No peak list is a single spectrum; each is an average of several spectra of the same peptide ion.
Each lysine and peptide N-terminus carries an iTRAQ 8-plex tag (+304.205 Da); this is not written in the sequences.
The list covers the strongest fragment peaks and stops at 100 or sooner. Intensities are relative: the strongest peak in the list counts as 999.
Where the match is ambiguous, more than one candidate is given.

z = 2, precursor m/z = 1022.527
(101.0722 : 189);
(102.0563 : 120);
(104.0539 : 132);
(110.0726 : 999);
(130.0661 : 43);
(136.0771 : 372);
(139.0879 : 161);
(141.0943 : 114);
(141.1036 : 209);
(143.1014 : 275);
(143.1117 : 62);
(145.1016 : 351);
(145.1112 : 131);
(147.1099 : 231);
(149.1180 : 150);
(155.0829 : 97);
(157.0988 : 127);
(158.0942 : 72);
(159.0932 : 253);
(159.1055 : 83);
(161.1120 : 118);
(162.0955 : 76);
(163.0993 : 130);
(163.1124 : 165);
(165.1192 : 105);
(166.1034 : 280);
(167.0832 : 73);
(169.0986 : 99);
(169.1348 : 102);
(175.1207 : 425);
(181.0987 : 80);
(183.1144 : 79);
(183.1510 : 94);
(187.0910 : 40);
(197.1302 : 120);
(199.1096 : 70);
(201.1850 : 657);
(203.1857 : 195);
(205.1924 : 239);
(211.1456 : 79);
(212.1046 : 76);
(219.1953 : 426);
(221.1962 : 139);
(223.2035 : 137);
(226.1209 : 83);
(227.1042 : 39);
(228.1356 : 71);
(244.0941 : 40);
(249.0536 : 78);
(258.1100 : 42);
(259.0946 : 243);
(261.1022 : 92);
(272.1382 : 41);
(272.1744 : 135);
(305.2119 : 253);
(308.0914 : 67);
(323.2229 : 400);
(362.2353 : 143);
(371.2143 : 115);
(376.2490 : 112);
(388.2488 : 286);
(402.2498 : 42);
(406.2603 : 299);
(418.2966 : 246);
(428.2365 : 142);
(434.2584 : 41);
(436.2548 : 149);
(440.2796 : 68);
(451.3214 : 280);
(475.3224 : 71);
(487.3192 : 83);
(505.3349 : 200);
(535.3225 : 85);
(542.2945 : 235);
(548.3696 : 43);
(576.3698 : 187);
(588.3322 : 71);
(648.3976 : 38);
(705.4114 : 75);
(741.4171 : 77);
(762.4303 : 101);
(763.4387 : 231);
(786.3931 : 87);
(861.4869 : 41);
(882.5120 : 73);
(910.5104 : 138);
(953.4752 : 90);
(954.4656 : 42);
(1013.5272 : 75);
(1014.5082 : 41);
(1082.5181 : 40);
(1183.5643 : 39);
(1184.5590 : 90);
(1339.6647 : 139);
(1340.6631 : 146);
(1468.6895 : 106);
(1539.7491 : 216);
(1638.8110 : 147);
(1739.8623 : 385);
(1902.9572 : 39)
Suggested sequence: TVAEGVTEYMAWLNR - almost certain, 99%
Calculated monoisotopic mass: 2043.0402 Da
Matched intensity: 26%
Bonds covered: 11 of 14
Protein's organism: Escherichia coli
Identified fragments: 175.12 = y1, 136.08 = Imm-Y, 406.26 = b1, 159.09 = Imm-W, 305.21 = cleaved tag, 1539.75 = y13, 505.33 = b2, 576.37 = b3, 1638.81 = y14, 1340.66 = y11 isotope, 1339.66 = y11, 104.05 = Imm-M, 102.06 = Imm-E, 371.21 = internal AWL, 1468.69 = y12, 762.43 = b5, 953.48 = y7, 487.32 = b2-H2O, 1013.53 = precursor-H2O(2+), 705.41 = b4, 158.09 = y1-NH3, 588.33 = y4, 548.37 = a3, 402.25 = y3, 954.47 = y7 isotope, 258.11 = internal AEG, 272.14 = y2-NH3, 1082.52 = y8, 1183.56 = y9

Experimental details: The biological source of the sample is Escherichia coli. Note that fragmentation was by HCD.